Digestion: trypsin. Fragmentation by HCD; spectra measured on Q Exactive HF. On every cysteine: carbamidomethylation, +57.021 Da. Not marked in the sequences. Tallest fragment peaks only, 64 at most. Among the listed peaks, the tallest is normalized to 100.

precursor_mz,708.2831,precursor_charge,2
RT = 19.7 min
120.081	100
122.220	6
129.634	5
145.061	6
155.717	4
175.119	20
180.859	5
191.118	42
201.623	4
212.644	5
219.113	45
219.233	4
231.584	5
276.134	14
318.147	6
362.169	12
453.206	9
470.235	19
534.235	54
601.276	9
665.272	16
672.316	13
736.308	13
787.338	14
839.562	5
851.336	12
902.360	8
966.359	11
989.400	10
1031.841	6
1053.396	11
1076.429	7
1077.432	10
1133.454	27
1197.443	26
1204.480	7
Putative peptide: FAGSSDDAMPM(ox)DR
Conf.: 98%
PTMs: oxidation on M11
Elemental formula: C56H86N16O23S2
Precursor error: +1.6 ppm
Share of listed intensity explained: 85%
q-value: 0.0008
Residues whose order the peaks leave open: F1-A2, P10-D12
Assignments:
120.081	100 immonium F
122.220	6 n/a
129.634	5 n/a
145.061	6 internal-GS
155.717	4 n/a
175.119	20 y1
180.859	5 n/a
191.118	42 a2
201.623	4 n/a
212.644	5 n/a
219.113	45 b2
219.233	4 n/a
231.584	5 n/a
276.134	14 b3
318.147	6 n/a
362.169	12 n/a
453.206	9 n/a
470.235	19 y4-CH4SO
534.235	54 y4
601.276	9 y5-CH4SO
665.272	16 y5
672.316	13 y6-CH4SO
736.308	13 y6
787.338	14 y7-CH4SO
839.562	5 n/a
851.336	12 y7
902.360	8 y8-CH4SO
966.359	11 y8
989.400	10 y9-CH4SO
1031.841	6 n/a
1053.396	11 y9
1076.429	7 y10-CH4SO
1077.432	10 n/a
1133.454	27 y11-CH4SO
1197.443	26 y11
1204.480	7 y12-CH4SO